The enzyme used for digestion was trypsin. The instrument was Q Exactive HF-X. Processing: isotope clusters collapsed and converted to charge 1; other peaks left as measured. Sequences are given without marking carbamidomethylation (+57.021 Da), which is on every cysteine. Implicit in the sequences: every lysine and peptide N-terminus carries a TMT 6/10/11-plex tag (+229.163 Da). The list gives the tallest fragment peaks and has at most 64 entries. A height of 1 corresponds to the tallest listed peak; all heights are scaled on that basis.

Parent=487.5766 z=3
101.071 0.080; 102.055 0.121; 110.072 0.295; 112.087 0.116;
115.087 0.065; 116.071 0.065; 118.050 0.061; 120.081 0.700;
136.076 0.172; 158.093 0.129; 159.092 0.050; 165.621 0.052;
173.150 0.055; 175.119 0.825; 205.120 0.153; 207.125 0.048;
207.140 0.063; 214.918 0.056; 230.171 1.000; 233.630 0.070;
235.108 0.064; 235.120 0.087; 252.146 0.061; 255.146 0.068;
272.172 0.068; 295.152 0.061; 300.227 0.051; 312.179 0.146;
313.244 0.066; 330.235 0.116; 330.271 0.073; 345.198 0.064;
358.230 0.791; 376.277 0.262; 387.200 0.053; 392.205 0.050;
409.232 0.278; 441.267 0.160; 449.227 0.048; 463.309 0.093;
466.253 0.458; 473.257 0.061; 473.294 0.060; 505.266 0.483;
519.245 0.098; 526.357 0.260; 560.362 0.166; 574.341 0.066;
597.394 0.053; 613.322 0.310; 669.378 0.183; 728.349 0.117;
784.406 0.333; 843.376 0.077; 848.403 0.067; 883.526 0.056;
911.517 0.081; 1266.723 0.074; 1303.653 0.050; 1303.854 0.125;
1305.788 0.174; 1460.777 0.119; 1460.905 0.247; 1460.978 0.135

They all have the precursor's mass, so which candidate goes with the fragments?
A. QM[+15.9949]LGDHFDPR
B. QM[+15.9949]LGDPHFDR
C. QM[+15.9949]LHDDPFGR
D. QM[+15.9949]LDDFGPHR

D fits best. How many b and y ions does each candidate match? 6 for A, 4 for B, 4 for C and 12 for D.

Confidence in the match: 0.99
Peak labels: Q immonium = 101.071 | H immonium = 110.072 | R-NH3 immonium = 112.087 | F immonium = 120.081 | y1-NH3 = 158.093 | y1 = 175.119 | y3++ = 205.120 | internal-PH-CO = 207.125 | cleaved tag = 230.171 | y4++ = 233.630 | internal-PH = 235.120 | y2-NH3 = 295.152 | y2 = 312.179 | a1 = 330.235 | b1 = 358.230 | y3-NH3 = 392.205 | y3 = 409.232 | b2-CH4SO = 441.267 | y4-NH3 = 449.227 | y4 = 466.253 | b2 = 505.266 | y5 = 613.322 | b4-CH4SO = 669.378 | y6 = 728.349 | b5-CH4SO = 784.406 | y7 = 843.376 | b5 = 848.403